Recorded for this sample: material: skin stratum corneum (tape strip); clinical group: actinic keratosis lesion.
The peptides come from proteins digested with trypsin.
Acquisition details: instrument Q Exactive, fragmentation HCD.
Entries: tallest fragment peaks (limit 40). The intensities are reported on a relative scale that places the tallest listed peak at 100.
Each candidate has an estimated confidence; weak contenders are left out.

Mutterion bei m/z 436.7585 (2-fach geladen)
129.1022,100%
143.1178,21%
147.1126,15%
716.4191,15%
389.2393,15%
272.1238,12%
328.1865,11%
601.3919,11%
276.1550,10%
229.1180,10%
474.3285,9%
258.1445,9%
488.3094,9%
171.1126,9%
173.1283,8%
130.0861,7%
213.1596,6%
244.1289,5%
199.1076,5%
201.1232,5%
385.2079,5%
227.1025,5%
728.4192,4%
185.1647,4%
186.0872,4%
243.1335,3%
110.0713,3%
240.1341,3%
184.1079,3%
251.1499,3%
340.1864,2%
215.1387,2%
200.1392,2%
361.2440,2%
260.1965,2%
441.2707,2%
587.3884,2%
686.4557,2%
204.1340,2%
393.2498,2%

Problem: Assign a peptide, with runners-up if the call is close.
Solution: [+57.0215]-VDLVLEK
Conf.: 85%
Also possible: none

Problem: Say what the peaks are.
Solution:
a1+: 129.1022
y1-NH3+: 130.0861
y1+: 147.1126
int. LV-CO: 185.1647
int. DL-CO: 201.1232
int. LV: 213.1596
int. LE-CO: 215.1387
int. DL: 229.1180
int. LE: 243.1335
a2+: 244.1289
y2-H2O+: 258.1445
b2+: 272.1238
y2+: 276.1550
int. DLV: 328.1865
b3+: 385.2079
y3+: 389.2393
int. DLVL: 441.2707
y4+: 488.3094
y5+: 601.3919
y6+: 716.4191

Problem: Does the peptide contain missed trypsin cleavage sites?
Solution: Zero missed sites.